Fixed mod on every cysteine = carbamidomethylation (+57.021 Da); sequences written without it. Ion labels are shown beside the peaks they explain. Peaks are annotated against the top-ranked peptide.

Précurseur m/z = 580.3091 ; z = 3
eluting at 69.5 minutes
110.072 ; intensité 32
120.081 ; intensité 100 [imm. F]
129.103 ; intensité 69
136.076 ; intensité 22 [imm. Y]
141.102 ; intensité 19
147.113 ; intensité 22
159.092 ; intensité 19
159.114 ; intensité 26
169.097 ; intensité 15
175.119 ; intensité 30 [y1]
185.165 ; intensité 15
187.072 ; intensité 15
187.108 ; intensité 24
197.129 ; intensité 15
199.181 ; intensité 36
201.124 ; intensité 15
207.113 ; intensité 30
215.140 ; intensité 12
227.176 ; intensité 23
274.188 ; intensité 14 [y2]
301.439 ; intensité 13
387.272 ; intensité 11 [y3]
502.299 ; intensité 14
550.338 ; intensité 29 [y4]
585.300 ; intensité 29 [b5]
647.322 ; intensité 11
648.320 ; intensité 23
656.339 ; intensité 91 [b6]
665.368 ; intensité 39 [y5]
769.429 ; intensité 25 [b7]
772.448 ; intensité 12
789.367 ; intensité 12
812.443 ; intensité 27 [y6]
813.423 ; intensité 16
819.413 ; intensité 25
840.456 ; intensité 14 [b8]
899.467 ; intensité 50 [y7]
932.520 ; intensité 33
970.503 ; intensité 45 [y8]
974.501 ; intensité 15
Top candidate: RTPTEALASFDYIVR
How sure: very high
Runners-up: none
Modified residues: none
Chemical formula: C78H123N21O24
Backbone bonds with an ion: 10 of 14
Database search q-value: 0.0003
Organism: Danio rerio
Observed mass: 1737.905 Da
Specificity: one end was not made by the enzyme

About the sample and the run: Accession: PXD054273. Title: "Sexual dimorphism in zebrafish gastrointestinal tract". The sample is from Danio rerio. The sample: material: gastrointestinal tract. Digestion: trypsin. The instrument was Q Exactive HF, and the fragmentation method was HCD.